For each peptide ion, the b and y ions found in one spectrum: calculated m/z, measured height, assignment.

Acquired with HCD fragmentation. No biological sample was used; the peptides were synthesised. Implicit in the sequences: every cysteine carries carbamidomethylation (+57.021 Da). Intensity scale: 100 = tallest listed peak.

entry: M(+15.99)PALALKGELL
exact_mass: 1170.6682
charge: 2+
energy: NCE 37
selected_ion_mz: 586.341
peaks:
  132.102: 91  # y1
  245.095: 100  # b2
  245.186: 59  # y2
  316.133: 71  # b3
  429.217: 15  # b4
  464.252: 11  # b9^2+
  500.254: 23  # b5
  512.824: 11  # y10^2+
  559.345: 68  # y5
  613.338: 20  # b6
  672.429: 39  # y6
  743.466: 44  # y7
  798.454: 7  # b8
  856.550: 29  # y8
  1024.640: 8  # y10
  1040.581: 13  # b10

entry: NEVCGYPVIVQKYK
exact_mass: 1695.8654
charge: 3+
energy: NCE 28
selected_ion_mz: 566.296
peaks:
  147.113: 21  # y1
  244.093: 72  # b2
  310.176: 8  # y2
  333.203: 5  # y5^2+
  343.161: 30  # b3
  389.745: 8  # y6^2+
  438.271: 9  # y3
  439.279: 3  # y7^2+
  487.805: 50  # y8^2+
  503.192: 3  # b4
  569.337: 15  # y9^2+
  597.848: 32  # y10^2+
  665.398: 31  # y5
  677.863: 100  # y11^2+
  723.277: 16  # b6
  727.397: 87  # y12^2+
  778.482: 37  # y6
  791.919: 6  # y13^2+
  877.551: 9  # y7
  919.398: 4  # b8
  974.603: 87  # y8
  1137.667: 3  # y9
  1194.688: 11  # y10

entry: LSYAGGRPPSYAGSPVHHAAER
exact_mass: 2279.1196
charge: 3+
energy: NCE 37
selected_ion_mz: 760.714
peaks:
  175.119: 34  # y1
  201.123: 31  # b2
  292.151: 22  # y5^2+
  360.680: 40  # y6^2+
  375.199: 10  # y3
  446.236: 36  # y4
  458.741: 19  # y8^2+
  583.295: 76  # y5
  720.354: 39  # y6
  788.387: 30  # y15^2+
  894.948: 7  # y17^2+
  916.475: 50  # y8
  923.459: 71  # y18^2+
  958.977: 96  # y19^2+
  1040.509: 56  # y20^2+
  1060.528: 30  # y10
  1084.025: 100  # y21^2+
  1131.565: 8  # y11
  1149.569: 20  # b11
  1575.766: 10  # y15

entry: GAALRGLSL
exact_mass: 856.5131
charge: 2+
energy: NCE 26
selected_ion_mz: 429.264
peaks:
  129.066: 32  # b2
  132.102: 38  # y1
  200.103: 14  # b3
  219.134: 61  # y2
  313.187: 1  # b4
  320.200: 1  # b7^2+
  329.716: 1  # y6^2+
  332.218: 1  # y3
  363.716: 3  # b8^2+
  365.235: 13  # y7^2+
  389.239: 1  # y4
  400.753: 2  # y8^2+
  469.288: 11  # b5
  526.310: 5  # b6
  545.341: 26  # y5
  639.394: 70  # b7
  658.425: 47  # y6
  726.426: 50  # b8
  729.462: 100  # y7
  800.499: 1  # y8

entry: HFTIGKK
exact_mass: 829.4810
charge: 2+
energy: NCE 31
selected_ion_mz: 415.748
peaks:
  147.113: 100  # y1
  285.135: 60  # b2
  499.266: 14  # b4
  546.361: 20  # y5
  693.429: 49  # y6

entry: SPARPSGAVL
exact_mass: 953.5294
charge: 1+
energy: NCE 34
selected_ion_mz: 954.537
peaks:
  185.092: 10  # b2
  256.129: 12  # b3
  412.230: 100  # b4
  543.314: 45  # y6
  653.337: 9  # b7
  823.442: 24  # b9
  867.505: 8  # y9

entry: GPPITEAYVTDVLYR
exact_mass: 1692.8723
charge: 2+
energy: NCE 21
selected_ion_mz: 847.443
peaks:
  155.081: 46  # b2
  175.119: 14  # y1
  252.134: 31  # b3
  338.182: 24  # y2
  365.218: 48  # b4
  451.266: 24  # y3
  466.266: 37  # b5
  550.335: 18  # y4
  595.309: 45  # b6
  665.362: 28  # y5
  666.346: 71  # b7
  766.409: 69  # y6
  770.406: 41  # y13^2+
  818.933: 15  # y14^2+
  829.409: 55  # b8
  865.478: 76  # y7
  928.477: 47  # b9
  1028.541: 100  # y8
  1029.525: 52  # b10
  1099.578: 72  # y9
  1144.552: 9  # b11
  1228.621: 52  # y10
  1243.620: 14  # b12
  1329.668: 81  # y11
  1356.705: 12  # b13
  1442.753: 13  # y12
  1519.768: 7  # b14
  1539.805: 65  # y13

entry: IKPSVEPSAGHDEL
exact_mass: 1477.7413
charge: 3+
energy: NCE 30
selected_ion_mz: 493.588
peaks:
  132.102: 10  # y1
  242.186: 15  # b2
  321.148: 2  # y6^2+
  327.695: 9  # b6^2+
  413.190: 100  # y8^2+
  419.737: 3  # b8^2+
  513.230: 7  # y4
  525.340: 7  # b5
  570.252: 14  # y5
  619.288: 11  # y12^2+
  641.289: 22  # y6
  654.382: 12  # b6
  674.331: 4  # b13^2+
  683.336: 3  # y13^2+
  728.321: 29  # y7
  825.374: 64  # y8

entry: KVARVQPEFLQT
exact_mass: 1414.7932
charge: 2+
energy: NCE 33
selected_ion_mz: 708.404
peaks:
  120.066: 13  # y1
  228.171: 3  # b2
  248.124: 38  # y2
  299.208: 1  # b3
  341.722: 6  # b6^2+
  361.208: 6  # y3
  390.248: 6  # b7^2+
  454.769: 64  # b8^2+
  455.309: 5  # b4
  508.277: 1  # y4
  528.303: 100  # b9^2+
  554.377: 10  # b5
  584.846: 47  # b10^2+
  648.875: 21  # b11^2+
  682.436: 94  # b6
  734.372: 10  # y6
  779.489: 3  # b7
  908.531: 64  # b8
  1055.600: 61  # b9
  1117.600: 2  # y9
  1168.684: 53  # b10
  1188.637: 7  # y10
  1287.706: 2  # y11
  1296.742: 2  # b11